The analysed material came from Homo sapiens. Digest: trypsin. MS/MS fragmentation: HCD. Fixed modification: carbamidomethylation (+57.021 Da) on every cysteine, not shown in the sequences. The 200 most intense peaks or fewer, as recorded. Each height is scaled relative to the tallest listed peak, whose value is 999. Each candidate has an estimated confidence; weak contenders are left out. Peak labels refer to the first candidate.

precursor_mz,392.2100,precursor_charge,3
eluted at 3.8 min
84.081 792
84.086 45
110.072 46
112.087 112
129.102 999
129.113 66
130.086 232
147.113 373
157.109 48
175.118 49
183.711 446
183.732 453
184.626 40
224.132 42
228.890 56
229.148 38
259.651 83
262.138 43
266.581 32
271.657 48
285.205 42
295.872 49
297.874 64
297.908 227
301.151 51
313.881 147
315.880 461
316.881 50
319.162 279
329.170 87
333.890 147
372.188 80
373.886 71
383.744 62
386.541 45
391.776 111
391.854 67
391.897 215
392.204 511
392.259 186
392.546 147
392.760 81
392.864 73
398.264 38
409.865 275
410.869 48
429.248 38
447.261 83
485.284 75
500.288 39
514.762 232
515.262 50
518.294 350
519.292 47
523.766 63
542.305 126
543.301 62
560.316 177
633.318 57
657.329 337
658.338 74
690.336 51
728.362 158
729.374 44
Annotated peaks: 147.113 (y_1); 262.138 (y_2); 319.162 (y_3); 447.261 (y_4); 224.132 (y_4^2); 518.294 (y_5); 259.651 (y_5^2); 633.318 (y_6); 690.336 (y_7); 285.205 (b_2); 485.284 (b_4); 542.305 (b_5); 271.657 (b_5^2); 657.329 (b_6); 329.170 (b_6^2); 728.362 (b_7); 514.762 (b_10^2); 129.102 (y_1-H2O); 130.086 (y_1-NH3); 301.151 (y_3-H2O); 429.248 (y_4-H2O); 500.288 (y_5-H2O); 129.113 (a_1); 386.541 (parent-NH3^3); 372.188 (internal-GDAK); 84.081 (K-NH3 immonium); 112.087 (R-NH3 immonium); 515.262 (b_10^2 M+1); 658.338 (b_6 M+1)
Rank 1: RKAEGDAKGDK
Confidence: very high
Mods: none; Monoisotopic mass: 1173.6102 Da; Mass error: -1.7 ppm; Matched intensity: 52%; Source protein: Non-histone chromosomal protein HMG-17 (HMGN2, P05204); Position in protein: 4-14; Species: Homo sapiens; Order not fixed by the main ion series: R1-K2, A3-E4